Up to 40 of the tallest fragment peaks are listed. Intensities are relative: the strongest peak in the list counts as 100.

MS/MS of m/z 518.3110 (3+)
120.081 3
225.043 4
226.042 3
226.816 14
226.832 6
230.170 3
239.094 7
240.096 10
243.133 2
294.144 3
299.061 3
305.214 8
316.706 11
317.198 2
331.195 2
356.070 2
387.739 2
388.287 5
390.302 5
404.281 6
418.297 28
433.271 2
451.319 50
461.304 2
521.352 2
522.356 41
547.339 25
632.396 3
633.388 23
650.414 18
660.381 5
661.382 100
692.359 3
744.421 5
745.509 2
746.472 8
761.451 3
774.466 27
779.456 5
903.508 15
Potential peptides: {"[TMTpro]-LENLEQAK[TMTpro]": "99%"}
Modifications: a TMTpro tag on the N-terminus and a TMTpro tag on K8
Chemical formula: C56[13C]14H119N13[15N]4O21
Mass error: -0.4 ppm
Bond coverage: 7 of 7
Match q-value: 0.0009
Protein's organism: Bdellovibrio bacteriovorus
Precursor neutral mass: 1551.911 Da
Stretches of unproven order: none
Assigned peaks:
120.081 3 ?
225.043 4 ?
226.042 3 ?
226.816 14 ?
226.832 6 ?
230.170 3 ?
239.094 7 ?
240.096 10 ?
243.133 2 internal-LE
294.144 3 ?
299.061 3 ?
305.214 8 intact tag
316.706 11 ?
317.198 2 y3-NH3++
331.195 2 ?
356.070 2 ?
387.739 2 ?
388.287 5 ?
390.302 5 a1
404.281 6 ?
418.297 28 b1
433.271 2 ?
451.319 50 y1
461.304 2 ?
521.352 2 ?
522.356 41 y2
547.339 25 b2
632.396 3 ?
633.388 23 a3
650.414 18 y3
660.381 5 ?
661.382 100 b3
692.359 3 ?
744.421 5 ?
745.509 2 ?
746.472 8 a4
761.451 3 y4-H2O
774.466 27 b4
779.456 5 y4
903.508 15 b5

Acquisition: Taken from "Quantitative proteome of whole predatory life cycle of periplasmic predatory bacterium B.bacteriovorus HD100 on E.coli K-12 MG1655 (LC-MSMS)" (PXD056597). Sample origin: Bdellovibrio bacteriovorus HD100. Experimental condition: strain: HD100 and K-12 MG1655; material: cell pellet; genotype: wild type; medium: Ca/HEPES buffer. The protease used was trypsin. MS used: Orbitrap Fusion Lumos.